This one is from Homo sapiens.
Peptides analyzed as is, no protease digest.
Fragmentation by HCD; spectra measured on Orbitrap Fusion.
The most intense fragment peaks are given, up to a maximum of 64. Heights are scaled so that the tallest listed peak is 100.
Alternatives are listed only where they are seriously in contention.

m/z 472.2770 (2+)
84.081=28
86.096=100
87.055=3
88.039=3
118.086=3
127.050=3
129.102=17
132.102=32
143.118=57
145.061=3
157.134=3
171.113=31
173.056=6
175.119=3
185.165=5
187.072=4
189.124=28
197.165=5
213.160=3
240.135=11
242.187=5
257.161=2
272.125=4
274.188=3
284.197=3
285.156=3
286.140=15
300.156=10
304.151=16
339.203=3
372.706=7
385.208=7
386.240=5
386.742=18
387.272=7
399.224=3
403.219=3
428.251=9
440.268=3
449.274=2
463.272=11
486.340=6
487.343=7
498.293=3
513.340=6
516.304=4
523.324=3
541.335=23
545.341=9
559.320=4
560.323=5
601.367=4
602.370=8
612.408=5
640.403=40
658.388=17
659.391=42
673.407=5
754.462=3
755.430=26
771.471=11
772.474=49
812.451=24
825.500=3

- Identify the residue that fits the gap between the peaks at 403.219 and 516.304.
  Taking the difference yields 113.085, in agreement with leucine or isoleucine (L/I), residue mass 113.084.

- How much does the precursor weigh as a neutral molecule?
  Applying (m/z − 1.00728) × 2 yields 942.539 Da.

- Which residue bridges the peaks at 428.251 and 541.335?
  Gap: 113.084 | Match: leucine or isoleucine (L/I) | Residue mass: 113.084

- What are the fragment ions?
  y1+ +L: 132.102
y2+ +G: 189.124
y3+ +D: 304.151
y4+ +V: 403.219
y5+ +L: 516.304
b2+ +KL: 242.187
b4+ +GE: 428.251
b5+ +L: 541.335
b6+ +V: 640.403
b7+ +D: 755.430
b8+ +G: 812.451
y3-H2O+: 286.140
y4-H2O+: 385.208
y5-H2O+: 498.293
b5-H2O+: 523.324
a5+: 513.340
a6+: 612.408
precursor-H2O++: 463.272
DG-CO internal: 145.061
DG internal: 173.056
LV-CO internal: 185.165
GE internal: 187.072
LV internal: 213.160
VDG internal: 272.125
LGE internal: 300.156
GELV internal: 399.224
imm. K-NH3: 84.081
imm. L/I: 86.096
imm. D: 88.039

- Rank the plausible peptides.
  1) KLGELVDGL - very strong
Probable second peptide in the scan: AVIGDVIRV, 2+, precursor 471.29. Ions: y1+ 118.086, b2+ 171.113, y2+ 274.188, b3+ 284.197, y3+ 387.272, y4+ 486.340, y5+ 601.367, y6+ 658.388, y7+ 771.471